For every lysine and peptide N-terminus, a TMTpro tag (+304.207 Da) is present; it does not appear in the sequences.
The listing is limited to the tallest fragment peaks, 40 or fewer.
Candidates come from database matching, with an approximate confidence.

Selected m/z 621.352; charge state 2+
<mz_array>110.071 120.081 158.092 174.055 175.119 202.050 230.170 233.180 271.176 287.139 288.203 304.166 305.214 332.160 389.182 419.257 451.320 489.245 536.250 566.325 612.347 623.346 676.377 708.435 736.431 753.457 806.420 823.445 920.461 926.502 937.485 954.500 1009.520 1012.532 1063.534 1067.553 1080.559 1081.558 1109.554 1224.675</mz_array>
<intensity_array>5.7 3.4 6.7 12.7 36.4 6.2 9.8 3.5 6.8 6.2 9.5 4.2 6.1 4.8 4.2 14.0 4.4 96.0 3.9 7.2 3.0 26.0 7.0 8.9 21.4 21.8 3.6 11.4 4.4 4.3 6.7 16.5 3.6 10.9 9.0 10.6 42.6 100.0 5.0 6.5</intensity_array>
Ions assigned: y3-NH3 489.245, y1 175.119, b3 623.346, b4 736.431, b5 954.500, b1 419.257, y6 823.445, y2 288.203, a4 708.435, b2 566.325, y5 676.377, y2-NH3 271.176, y1-NH3 158.092, tag ion 305.214, int IW[Dioxidation] 332.160, a5 926.502, int IW[Dioxidation]-CO 304.166, int GIW[Dioxidation] 389.182, int FGIW[Dioxidation] 536.250, y6-NH3 806.420, immonium F 120.081, p-H2O++ 612.347
Possible peptides: {"NFGIW[Dioxidation]LR": 0.90}
Monoisotopic mass: 1240.6889 Da
Intensity explained: 53%
Cleavages seen: 6 of 6
From protein: Large ribosomal subunit protein eL20 (Rpl18a, P62717)
Position in protein: 77-83

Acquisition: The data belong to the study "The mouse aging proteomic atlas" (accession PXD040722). The sample under study is from Mus musculus. Sample details: strain: C57BL/6J; genotype: wild type; mixed in run: ages 6, 15, 24 and 30 months. Protease: trypsin. Note that the instrument was Orbitrap Fusion Lumos.